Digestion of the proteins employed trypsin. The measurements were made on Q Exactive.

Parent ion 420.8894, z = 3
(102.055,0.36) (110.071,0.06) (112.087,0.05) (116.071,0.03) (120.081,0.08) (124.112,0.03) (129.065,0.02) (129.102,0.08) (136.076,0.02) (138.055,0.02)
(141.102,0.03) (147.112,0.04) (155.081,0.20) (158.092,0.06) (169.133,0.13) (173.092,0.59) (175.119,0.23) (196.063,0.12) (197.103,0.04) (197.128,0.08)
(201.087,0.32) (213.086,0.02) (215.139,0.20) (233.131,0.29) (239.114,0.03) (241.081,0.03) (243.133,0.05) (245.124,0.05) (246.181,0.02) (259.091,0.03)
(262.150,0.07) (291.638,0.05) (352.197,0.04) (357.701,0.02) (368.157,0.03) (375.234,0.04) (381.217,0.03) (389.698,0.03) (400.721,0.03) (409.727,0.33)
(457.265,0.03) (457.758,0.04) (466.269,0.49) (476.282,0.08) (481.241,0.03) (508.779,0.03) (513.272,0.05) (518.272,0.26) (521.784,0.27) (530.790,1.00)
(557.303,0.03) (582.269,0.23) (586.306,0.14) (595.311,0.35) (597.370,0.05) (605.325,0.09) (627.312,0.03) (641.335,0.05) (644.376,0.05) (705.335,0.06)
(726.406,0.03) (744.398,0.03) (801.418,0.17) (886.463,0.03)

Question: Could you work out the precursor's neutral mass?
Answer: Taking the proton mass 1.00728 off the m/z and then multiplying by 3 gives 1259.646 Da.

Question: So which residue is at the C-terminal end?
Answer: R = arginine.

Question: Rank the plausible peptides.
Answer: {"AEEIGRETLSR": "high"}

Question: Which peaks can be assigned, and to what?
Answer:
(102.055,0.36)[imm E] (110.071,0.06)[unknown] (112.087,0.05)[imm R-NH3] (116.071,0.03)[unknown] (120.081,0.08)[unknown] (124.112,0.03)[unknown] (129.065,0.02)[unknown] (129.102,0.08)[unknown] (136.076,0.02)[unknown] (138.055,0.02)[unknown]
(141.102,0.03)[unknown] (147.112,0.04)[unknown] (155.081,0.20)[unknown] (158.092,0.06)[y1-NH3] (169.133,0.13)[unknown] (173.092,0.59)[a2] (175.119,0.23)[y1] (196.063,0.12)[unknown] (197.103,0.04)[unknown] (197.128,0.08)[internal TL-H2O]
(201.087,0.32)[b2] (213.086,0.02)[unknown] (215.139,0.20)[internal TL] (233.131,0.29)[unknown] (239.114,0.03)[unknown] (241.081,0.03)[internal EE-H2O] (243.133,0.05)[internal EI] (245.124,0.05)[y2-NH3] (246.181,0.02)[unknown] (259.091,0.03)[internal EE]
(262.150,0.07)[y2] (291.638,0.05)[unknown] (352.197,0.04)[unknown] (357.701,0.02)[unknown] (368.157,0.03)[unknown] (375.234,0.04)[y3] (381.217,0.03)[y6++] (389.698,0.03)[unknown] (400.721,0.03)[y7-H2O++] (409.727,0.33)[y7++]
(457.265,0.03)[y8-H2O++] (457.758,0.04)[y8-NH3++] (466.269,0.49)[y8++] (476.282,0.08)[y4] (481.241,0.03)[unknown] (508.779,0.03)[unknown] (513.272,0.05)[unknown] (518.272,0.26)[unknown] (521.784,0.27)[y9-H2O++] (530.790,1.00)[y9++]
(557.303,0.03)[unknown] (582.269,0.23)[unknown] (586.306,0.14)[y10-H2O++] (595.311,0.35)[y10++] (597.370,0.05)[unknown] (605.325,0.09)[y5] (627.312,0.03)[unknown] (641.335,0.05)[unknown] (644.376,0.05)[unknown] (705.335,0.06)[unknown]
(726.406,0.03)[unknown] (744.398,0.03)[y6-NH3] (801.418,0.17)[y7-NH3] (886.463,0.03)[unknown]